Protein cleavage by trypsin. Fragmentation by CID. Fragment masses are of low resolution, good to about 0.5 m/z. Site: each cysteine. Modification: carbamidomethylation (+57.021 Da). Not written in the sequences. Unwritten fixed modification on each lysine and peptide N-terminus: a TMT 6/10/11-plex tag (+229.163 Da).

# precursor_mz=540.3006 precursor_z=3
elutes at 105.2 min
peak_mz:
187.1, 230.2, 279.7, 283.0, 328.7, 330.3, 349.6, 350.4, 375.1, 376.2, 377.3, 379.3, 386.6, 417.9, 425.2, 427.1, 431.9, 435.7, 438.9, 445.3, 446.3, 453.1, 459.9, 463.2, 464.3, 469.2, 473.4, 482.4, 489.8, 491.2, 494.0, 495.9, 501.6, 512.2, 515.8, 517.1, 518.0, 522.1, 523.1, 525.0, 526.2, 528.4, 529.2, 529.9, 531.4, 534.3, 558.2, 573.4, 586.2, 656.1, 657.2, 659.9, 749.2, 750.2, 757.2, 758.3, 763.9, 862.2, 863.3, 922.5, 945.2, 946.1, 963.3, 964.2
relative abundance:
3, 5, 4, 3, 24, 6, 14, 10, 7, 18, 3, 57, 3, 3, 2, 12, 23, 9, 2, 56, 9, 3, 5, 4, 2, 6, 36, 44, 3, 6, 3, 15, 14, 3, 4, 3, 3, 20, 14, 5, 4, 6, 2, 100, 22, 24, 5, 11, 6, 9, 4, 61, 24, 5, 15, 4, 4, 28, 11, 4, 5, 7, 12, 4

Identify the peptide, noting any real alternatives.
DLQYITIS[+79.9663]K [98%]

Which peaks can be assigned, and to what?
529.9,b(7)-H2O(2+)
379.3,y(4)(2+)
445.3,y(2)-H3PO4
482.4,b(6)(2+)
473.4,b(6)-H2O(2+)
862.2,b(5)
328.7,y(3)(2+)
534.3,precursor-H2O(3+)
749.2,b(4)
431.9,b(5)(2+)
376.2,y(1)
757.2,y(4)
963.3,b(6)
573.4,b(8)-H3PO4(2+)
863.3,b(5) M+1
446.3,y(2)-H3PO4 M+1
435.7,y(5)(2+)
656.1,y(3)
375.1,b(4)(2+)
586.2,b(3)
330.3,y(4)-H3PO4(2+)
750.2,b(4) M+1
279.7,y(3)-H3PO4(2+)
758.3,y(4) M+1
964.2,b(6) M+1
657.2,y(3) M+1
377.3,y(1) M+1
386.6,y(5)-H3PO4(2+)
517.1,y(6)(2+)

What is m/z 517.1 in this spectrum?
At m/z 517.1: y(6)(2+), corresponding to the last 6 residues (YITISK), charge 2+.

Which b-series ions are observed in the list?
b3, b4, b5 and b6.

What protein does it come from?
Afadin (Afdn, Q9QZQ1), residues 1492 to 1500.

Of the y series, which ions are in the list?
y1, y3, y4, y5 and y6.